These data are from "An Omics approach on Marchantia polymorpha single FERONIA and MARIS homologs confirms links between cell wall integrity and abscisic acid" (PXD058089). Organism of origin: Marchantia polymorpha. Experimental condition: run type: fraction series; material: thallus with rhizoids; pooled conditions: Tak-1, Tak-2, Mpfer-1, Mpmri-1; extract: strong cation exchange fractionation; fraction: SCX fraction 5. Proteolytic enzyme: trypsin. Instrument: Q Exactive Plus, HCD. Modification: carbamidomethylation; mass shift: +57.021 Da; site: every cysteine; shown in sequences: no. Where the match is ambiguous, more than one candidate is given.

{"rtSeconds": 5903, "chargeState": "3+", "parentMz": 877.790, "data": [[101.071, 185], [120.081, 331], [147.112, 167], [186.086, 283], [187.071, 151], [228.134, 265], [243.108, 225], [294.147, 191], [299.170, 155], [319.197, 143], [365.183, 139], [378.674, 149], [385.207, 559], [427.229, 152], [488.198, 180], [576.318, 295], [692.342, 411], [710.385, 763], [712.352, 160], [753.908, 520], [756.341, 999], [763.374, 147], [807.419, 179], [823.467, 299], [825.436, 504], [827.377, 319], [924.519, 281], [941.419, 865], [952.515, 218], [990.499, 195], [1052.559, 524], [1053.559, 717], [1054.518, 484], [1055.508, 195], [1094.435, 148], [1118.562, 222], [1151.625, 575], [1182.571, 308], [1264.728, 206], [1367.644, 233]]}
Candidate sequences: {"VGLDPETIVQVIGQGAINAPM(ox)FAM(ox)K": "99%"}
Monoisotopic mass: 2630.3448 Da
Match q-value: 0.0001
Organism: Marchantia polymorpha
Observed mass: 2630.348 Da
Peak annotations: 756.341 -> y6 | 941.419 -> y8 | 1151.625 -> b11 | 385.207 -> b4 | 1052.559 -> b10 | 825.436 -> b8 | 1054.518 -> y9 | 692.342 -> y6-CH4SO | 120.081 -> imm F | 827.377 -> y7 | 1182.571 -> y11 | 186.086 -> internal GQ | 228.134 -> internal VQ | 1367.644 -> y13 | 243.108 -> internal GQG | 1118.562 -> y11-CH4SO | 1264.728 -> b12 | 990.499 -> y9-CH4SO | 294.147 -> y2 | 101.071 -> imm Q | 807.419 -> b8-H2O | 147.112 -> y1 | 712.352 -> b7 | 299.170 -> internal IGQ | 378.674 -> y6 2+ | 763.374 -> y7-CH4SO | 365.183 -> y3
Probably mixed in: GESDVVECAFVASEVTELPFFATK [z=3] - 187.071 -> b2 | 319.197 -> y3 | 488.198 -> b5 | 710.385 -> y6 | 823.467 -> y7 | 952.515 -> y8 | 1053.559 -> y9